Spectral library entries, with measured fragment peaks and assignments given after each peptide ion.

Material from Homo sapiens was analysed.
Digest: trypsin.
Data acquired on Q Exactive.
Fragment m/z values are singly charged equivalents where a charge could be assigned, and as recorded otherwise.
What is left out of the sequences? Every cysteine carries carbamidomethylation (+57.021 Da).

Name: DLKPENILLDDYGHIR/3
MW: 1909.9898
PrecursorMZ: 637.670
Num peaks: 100
102.055 5 imm. E
110.071 14 imm. H
120.080 11
129.102 90
130.086 1
136.075 18 imm. Y
141.102 4
147.112 5
155.080 2
158.092 2 y1-17
159.091 2
173.054 1
175.118 20 y1
183.111 2
183.148 5
195.087 2 int(GH)
197.127 4
199.106 4 int(PE-28)
199.180 7
200.138 5 int(NI-28)
201.123 23 a2
211.143 4
213.134 2 y3^2+
215.137 4
225.122 1
226.156 1 int(KP)
227.102 11 int(PE)
228.133 4 int(NI)
229.117 6 b2
233.164 2
241.643 2 y4^2+
244.093 1 int(EN)
251.100 2
288.201 6 y2
293.114 2
294.180 2
316.111 2
323.175 6 y5^2+
339.200 4 b3-18
341.144 32 int(PEN)
341.216 2 int(NIL)
344.143 2 int(LDD)
349.181 2 b6^2+
357.213 2 b3
358.149 1 int(YGH)
380.688 4 y6^2+
391.722 1
392.220 2
408.232 2 y3-17
425.263 5 y3
426.232 10
452.211 2
454.227 30 int(PENI)
469.234 2 int(KPEN)
470.297 2
482.219 1
482.281 26 y4
494.743 4 y8^2+
537.301 2
539.317 5
550.285 3
565.297 1 b5-18
567.313 7 b10-18^2+
569.256 2
582.318 20
588.202 4
589.281 4
595.294 11
621.274 2
628.314 2 y5-17
645.344 71 y5
660.372 1
673.301 2
680.319 18 b6-17
695.406 9
697.346 47 b6
701.286 4
727.846 4
743.343 2 y6-17
760.370 49 y6
777.891 5 y13^2+
782.433 4 a7
792.414 4 b7-18
793.407 11 b7-17
800.374 1
810.430 52 b7
857.386 2 y7-18
858.370 6 y7-17
875.395 96 y7
885.524 2
895.498 1
923.517 14 b8
956.408 2
970.468 5 y8-18
971.452 2 y8-17
988.480 100 y8
1101.561 41 y9
1107.533 1
1214.662 1
1328.687 2 y11
ID confidence: 99%

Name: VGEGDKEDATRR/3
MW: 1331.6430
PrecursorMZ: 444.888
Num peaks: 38
102.055 5 imm. E
110.071 2
112.087 4 imm. R-17
129.102 21 a2
130.086 2
141.065 3
147.113 2
157.097 6 b2
159.076 5 int(GE-28)
175.119 13 y1
187.071 6 int(GE)
201.123 2
226.118 2
239.150 2
309.670 2 y5^2+
347.206 1
349.844 2 y9^3+
391.184 1
429.727 3 y7-17^2+
503.304 17 y4
591.272 2
601.305 3 y5-17
730.349 3 y6-17
731.287 2
869.446 4
875.468 34 y7
887.488 8
990.494 3 y8
1030.491 4 y9-17
1047.518 36 y9
1059.464 2
1077.475 1
1158.547 13 b11
1176.559 15 y10
1198.546 6
1215.559 20 y11-18
1233.580 100 y11
1333.799 1
ID confidence: 99%